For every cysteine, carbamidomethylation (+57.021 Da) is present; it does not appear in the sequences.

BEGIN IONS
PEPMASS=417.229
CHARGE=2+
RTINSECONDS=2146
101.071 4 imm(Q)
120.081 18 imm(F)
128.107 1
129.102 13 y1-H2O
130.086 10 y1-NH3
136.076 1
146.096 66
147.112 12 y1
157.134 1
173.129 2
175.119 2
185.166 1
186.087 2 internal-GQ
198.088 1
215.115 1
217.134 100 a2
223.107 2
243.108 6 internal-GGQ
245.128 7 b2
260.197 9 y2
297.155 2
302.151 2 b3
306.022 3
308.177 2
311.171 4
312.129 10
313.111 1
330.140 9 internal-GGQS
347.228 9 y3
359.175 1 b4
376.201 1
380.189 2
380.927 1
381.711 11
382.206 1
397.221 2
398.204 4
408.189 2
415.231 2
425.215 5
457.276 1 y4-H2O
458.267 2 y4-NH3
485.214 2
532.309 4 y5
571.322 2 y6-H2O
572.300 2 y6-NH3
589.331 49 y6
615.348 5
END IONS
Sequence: (+26)-AFGGQSLK (confidence 75%)

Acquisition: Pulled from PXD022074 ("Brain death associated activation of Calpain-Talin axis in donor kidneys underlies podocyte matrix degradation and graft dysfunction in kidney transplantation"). Sample from Homo sapiens. Conditions of this sample: run type: fraction series; material: kidney cortex biopsy, pooled; fraction: gel slice 11. Protein digestion was performed with trypsin. Analysis was carried out on Q Exactive HF.